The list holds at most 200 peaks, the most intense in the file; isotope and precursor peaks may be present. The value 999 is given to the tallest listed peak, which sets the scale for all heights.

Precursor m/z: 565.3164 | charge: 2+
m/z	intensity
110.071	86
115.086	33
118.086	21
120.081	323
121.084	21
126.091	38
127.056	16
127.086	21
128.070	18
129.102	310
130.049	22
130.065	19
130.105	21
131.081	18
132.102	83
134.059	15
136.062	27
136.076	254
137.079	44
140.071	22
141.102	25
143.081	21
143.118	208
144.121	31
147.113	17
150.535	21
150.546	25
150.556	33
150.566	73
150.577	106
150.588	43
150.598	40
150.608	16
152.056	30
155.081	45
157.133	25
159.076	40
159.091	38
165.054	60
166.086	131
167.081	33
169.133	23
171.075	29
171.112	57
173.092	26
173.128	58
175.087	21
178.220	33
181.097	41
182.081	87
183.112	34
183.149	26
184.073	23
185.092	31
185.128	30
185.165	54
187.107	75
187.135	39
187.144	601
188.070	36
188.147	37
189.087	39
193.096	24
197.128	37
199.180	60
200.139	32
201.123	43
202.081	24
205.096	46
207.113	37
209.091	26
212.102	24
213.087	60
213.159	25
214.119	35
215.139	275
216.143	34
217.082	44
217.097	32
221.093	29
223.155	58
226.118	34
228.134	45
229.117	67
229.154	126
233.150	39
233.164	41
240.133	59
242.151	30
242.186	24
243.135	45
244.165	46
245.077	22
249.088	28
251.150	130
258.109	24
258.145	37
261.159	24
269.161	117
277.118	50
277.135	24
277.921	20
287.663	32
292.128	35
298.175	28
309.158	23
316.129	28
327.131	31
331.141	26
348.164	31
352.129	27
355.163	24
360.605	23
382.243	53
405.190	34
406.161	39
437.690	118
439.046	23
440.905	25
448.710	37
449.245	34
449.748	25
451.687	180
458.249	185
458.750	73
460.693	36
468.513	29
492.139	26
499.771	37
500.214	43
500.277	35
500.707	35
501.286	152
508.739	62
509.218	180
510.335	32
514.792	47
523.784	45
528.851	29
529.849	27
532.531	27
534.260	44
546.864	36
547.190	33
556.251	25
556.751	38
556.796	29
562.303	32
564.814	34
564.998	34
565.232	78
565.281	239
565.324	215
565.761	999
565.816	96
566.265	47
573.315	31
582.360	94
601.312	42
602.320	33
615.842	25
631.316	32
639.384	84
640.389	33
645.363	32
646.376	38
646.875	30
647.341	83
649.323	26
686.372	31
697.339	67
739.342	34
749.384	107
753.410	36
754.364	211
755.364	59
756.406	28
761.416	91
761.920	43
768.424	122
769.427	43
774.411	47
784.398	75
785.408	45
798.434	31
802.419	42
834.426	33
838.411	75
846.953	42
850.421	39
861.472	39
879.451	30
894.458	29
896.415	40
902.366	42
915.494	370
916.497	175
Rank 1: TLFEEKIHL (confidence 99%)
Modifications: none; Precursor error: +0.3 ppm; Intensity explained: 26%; Bonds covered: 8 of 8; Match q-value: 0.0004; From protein: Glutamate--cysteine ligase catalytic subunit (GCLC, P48506); Location: 381-389; Taxon: Homo sapiens; Observed mass: 1128.618 Da; Order not shown by the fragments: none
Peak annotations: imm H (110.07), imm F (120.08), imm F+i (121.08), y1 (132.10), a2 (187.14), a2+i (188.15), b2-18 (197.13), b2 (215.14), b2+i (216.14), y2-18 (251.15), y2 (269.16), y3 (382.24), int(FEE) (406.16), y7-18(2+) (449.25), y7-18(2+)+i (449.75), y7(2+) (458.25), y7(2+)+i (458.75), b8(2+) (499.77), b8(2+)+i (500.28), y4 (510.34), y8(2+) (514.79), int(FEEK) (534.26), y5 (639.38), y5+i (640.39), y6 (768.42), y6+i (769.43), b7 (861.47), y7 (915.49), y7+i (916.50)

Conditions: The material is from Homo sapiens. Conditions of this sample: extract: HLA-I bound peptides (immunoprecipitation). Peptides analyzed as is, no protease digest. Instrument = Orbitrap Fusion Lumos; fragmentation = HCD.